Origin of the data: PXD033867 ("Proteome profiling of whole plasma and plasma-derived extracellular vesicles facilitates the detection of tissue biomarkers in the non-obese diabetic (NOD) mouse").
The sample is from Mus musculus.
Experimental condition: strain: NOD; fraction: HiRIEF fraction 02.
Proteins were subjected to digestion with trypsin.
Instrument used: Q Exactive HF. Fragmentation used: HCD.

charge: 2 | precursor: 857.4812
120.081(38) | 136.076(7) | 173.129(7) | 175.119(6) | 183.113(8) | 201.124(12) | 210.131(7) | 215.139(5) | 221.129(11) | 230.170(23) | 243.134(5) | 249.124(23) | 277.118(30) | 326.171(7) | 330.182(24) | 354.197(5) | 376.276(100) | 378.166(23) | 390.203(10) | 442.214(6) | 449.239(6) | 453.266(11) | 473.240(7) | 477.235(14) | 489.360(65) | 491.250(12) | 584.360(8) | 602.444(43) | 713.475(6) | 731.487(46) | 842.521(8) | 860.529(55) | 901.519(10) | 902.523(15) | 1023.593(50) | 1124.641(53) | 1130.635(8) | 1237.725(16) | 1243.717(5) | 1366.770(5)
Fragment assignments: [(120.08, "Imm-F"), (136.08, "Imm-Y"), (173.13, "a2"), (183.11, "b2-H2O"), (201.12, "b2"), (215.14, "internal LT"), (221.13, "internal TF-CO"), (230.17, "cleaved tag"), (243.13, "internal EL"), (249.12, "internal TF"), (277.12, "internal FE"), (330.18, "b3-H2O"), (376.28, "y1"), (378.17, "internal TFE"), (390.20, "internal FEL"), (449.24, "a4"), (477.24, "b4"), (489.36, "y2"), (491.25, "internal TFEL"), (602.44, "y3"), (713.48, "y4-H2O"), (731.49, "y4"), (842.52, "y5-H2O"), (860.53, "y5"), (1023.59, "y6"), (1124.64, "y7"), (1237.73, "y8"), (1366.77, "y9")]
Top candidate: VTFELTYEELLK(tmt)
Assignment confidence: 99%
PTMs: a TMT 6/10/11-plex tag on K12 | Molecular formula: C78[13C]4H129N14[15N]O24 | Calculated mass: 1712.9439 Da | Precursor error: +2.3 ppm | Explained intensity: 88% | Source protein: Inter-alpha-trypsin inhibitor heavy chain H3 (Itih3, Q61704) | Residues: 150-161 | Taxon: Mus musculus | Measured neutral mass: 1712.948 Da | Order taken from the database: V1-T2